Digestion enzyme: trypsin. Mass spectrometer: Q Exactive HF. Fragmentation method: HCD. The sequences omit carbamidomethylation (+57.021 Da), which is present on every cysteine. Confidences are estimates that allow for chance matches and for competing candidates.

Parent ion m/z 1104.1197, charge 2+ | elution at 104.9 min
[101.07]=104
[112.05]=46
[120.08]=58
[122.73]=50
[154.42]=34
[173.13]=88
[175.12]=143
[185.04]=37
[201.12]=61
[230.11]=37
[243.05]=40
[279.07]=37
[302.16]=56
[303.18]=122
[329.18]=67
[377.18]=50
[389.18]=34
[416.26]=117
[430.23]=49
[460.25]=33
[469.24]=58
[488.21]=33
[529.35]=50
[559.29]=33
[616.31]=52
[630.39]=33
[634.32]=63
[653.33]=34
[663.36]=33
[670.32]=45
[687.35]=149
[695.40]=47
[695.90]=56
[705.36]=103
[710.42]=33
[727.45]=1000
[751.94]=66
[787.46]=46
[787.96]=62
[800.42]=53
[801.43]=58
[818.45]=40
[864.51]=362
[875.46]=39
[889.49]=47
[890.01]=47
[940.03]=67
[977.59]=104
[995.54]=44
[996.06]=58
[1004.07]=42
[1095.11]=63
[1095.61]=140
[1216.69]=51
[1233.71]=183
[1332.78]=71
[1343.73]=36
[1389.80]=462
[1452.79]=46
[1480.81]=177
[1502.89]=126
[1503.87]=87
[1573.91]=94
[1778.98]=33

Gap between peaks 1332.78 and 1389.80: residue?
A gap of 57.02 fits glycine (G), residue mass 57.02.

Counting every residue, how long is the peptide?
The peptide has 20 residues.

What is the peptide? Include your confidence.
SLQTGFAIGVQQLHPTLIQR
P(correct): 0.99
Competing matches: nothing close

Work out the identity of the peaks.
m/z 175.12: y1
m/z 303.18: y2
m/z 416.26: y3
m/z 529.35: y4
m/z 630.39: y5
m/z 727.45: y6
m/z 864.51: y7
m/z 977.59: y8
m/z 1233.71: y10
m/z 1332.78: y11
m/z 1389.80: y12
m/z 695.40: y12(2+)
m/z 1502.89: y13
m/z 751.94: y13(2+)
m/z 1573.91: y14
m/z 787.46: y14(2+)
m/z 940.03: y17(2+)
m/z 1004.07: y18(2+)
m/z 201.12: b2
m/z 329.18: b3
m/z 430.23: b4
m/z 634.32: b6
m/z 705.36: b7
m/z 818.45: b8
m/z 875.46: b9
m/z 1343.73: b13
m/z 1480.81: b14
m/z 710.42: y6-NH3
m/z 1216.69: y10-NH3
m/z 995.54: y18-NH3(2+)
m/z 469.24: b5-H2O
m/z 616.31: b6-H2O
m/z 687.35: b7-H2O
m/z 173.13: a2
m/z 1095.11: precursor-H2O(2+)
m/z 1095.61: precursor-NH3(2+)
m/z 230.11: int(QT)
m/z 377.18: int(TGFA)
m/z 101.07: Imm-Q
m/z 120.08: Imm-F
m/z 695.90: y12(2+) M+1
m/z 787.96: y14(2+) M+1

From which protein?
RNA-binding protein 38 (RBM38, Q9H0Z9), residues 117 to 136.